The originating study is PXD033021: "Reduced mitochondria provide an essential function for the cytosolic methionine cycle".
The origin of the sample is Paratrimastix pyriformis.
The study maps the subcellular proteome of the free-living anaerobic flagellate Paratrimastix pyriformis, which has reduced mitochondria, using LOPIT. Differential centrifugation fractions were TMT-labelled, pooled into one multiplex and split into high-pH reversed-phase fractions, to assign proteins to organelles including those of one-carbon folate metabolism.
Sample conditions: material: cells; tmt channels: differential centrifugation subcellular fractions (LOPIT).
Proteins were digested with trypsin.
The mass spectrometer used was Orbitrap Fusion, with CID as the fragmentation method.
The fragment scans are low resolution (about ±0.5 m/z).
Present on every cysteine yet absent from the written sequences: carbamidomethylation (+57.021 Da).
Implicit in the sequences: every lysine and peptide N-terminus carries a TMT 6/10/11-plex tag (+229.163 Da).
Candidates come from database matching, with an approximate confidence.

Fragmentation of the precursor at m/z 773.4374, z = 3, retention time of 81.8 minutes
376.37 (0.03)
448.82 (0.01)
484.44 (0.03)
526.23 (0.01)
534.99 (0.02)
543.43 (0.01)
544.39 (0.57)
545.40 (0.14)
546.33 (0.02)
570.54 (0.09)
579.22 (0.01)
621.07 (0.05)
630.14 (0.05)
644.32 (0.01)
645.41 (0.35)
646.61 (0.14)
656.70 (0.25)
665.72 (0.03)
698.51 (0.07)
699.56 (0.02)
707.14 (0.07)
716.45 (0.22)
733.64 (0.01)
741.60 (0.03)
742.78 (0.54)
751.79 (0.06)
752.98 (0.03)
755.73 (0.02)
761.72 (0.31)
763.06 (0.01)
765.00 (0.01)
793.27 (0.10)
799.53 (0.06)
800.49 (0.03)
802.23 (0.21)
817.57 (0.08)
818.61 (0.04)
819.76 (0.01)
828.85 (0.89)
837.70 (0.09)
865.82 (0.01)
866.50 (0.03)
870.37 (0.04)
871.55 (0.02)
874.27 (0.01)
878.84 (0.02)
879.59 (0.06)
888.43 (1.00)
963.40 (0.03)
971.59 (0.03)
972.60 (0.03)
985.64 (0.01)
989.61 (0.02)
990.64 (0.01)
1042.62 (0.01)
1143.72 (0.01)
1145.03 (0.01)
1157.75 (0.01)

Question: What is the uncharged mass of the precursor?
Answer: 2317.290 Da; that is (m/z − 1.00728) times 3.

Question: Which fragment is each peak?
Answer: 376.37: y1, 534.99: b10-H2O^2, 544.39: y3, 545.40: y3+i, 570.54: b11-H2O^2 or b4, 645.41: y4, 656.70: b13-H2O^2, 698.51: y5-H2O, 699.56: y5-H2O+i, 716.45: y5, 793.27: b16-H2O^2, 799.53: y6-H2O, 802.23: b16^2, 817.57: y6, 818.61: y6+i, 837.70: b17^2, 888.43: y7 or b18^2, 971.59: y8-H2O, 989.61: y8, 990.64: y8+i

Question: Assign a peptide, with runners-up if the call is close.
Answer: AAPTATATATATATATATPAK - confident

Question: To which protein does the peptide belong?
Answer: Nucleolar protein 1 (PAPYR_1303, A0ABQ8UXL4), residues 669 to 689.

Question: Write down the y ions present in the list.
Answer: y1, y3, y4, y5, y6 and y8.

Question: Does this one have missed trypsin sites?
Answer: No, none.